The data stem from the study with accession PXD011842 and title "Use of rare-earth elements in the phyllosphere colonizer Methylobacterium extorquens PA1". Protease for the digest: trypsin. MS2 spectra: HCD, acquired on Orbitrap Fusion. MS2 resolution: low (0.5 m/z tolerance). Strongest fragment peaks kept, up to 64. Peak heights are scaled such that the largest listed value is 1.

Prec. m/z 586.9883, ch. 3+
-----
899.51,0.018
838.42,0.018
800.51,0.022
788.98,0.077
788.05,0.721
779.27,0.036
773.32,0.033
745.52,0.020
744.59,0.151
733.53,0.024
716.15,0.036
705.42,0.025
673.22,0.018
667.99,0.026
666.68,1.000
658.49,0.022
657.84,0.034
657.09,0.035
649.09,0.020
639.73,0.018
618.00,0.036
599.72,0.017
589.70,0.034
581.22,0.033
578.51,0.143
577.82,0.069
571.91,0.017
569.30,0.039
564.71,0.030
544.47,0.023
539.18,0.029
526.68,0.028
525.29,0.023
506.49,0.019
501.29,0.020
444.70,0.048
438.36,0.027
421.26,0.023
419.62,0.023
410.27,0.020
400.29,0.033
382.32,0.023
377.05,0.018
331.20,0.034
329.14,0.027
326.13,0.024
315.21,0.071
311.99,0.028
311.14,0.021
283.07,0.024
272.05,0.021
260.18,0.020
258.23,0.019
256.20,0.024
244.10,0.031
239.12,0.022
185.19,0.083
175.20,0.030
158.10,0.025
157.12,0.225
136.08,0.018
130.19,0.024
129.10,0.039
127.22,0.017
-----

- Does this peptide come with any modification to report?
  Modifications to report: none.

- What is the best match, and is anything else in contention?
  * ALSGVPGTFEIVAGERR | 0.99

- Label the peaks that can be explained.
  666.68 y12^2+, 788.05 y15^2+, 157.12 a2 or y1-H2O, 744.59 y14^2+, 185.19 b2, 618.00 y11^2+, 716.15 y13^2+, 331.20 y2, 175.20 y1, 329.14 b4, 525.29 b6, 800.51 y7